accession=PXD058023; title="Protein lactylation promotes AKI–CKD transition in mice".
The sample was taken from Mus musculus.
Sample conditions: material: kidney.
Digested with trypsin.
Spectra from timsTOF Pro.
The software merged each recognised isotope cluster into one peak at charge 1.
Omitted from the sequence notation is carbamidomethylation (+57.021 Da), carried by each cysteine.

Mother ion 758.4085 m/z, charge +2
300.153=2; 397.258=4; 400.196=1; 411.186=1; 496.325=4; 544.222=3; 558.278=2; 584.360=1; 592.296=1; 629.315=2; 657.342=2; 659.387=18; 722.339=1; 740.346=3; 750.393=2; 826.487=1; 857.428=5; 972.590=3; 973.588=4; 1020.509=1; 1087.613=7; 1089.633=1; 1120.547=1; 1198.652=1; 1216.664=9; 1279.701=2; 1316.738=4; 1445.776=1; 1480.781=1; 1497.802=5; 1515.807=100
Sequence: AEVEDK(hib)VYVHLK, highly likely, 90%
Mods: hydroxyisobutyrylation on K6
Theoretical neutral mass: 1514.7981 Da
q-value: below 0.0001
Protein match: Ceruloplasmin (Cp, Q61147)
Position in protein: 99-110
Protein's organism: Mus musculus
Observed mass: 1514.802 Da
Residues whose order the peaks leave open: A1-V3, K6-V7, H10-K12
Marked peaks:
mz,ion
1515.807,precursor+
659.387,y5+
1216.664,y9+
1087.613,y8+
857.428,b7+
397.258,y3+
496.325,y4+
544.222,b5+
740.346,b6-H2O+
972.590,y7+
558.278,VEDK(hib) internal
300.153,b3+
1020.509,b8+
400.196,YVH internal
592.296,DK(hib)VY internal
1198.652,y9-H2O+
411.186,b4-H2O+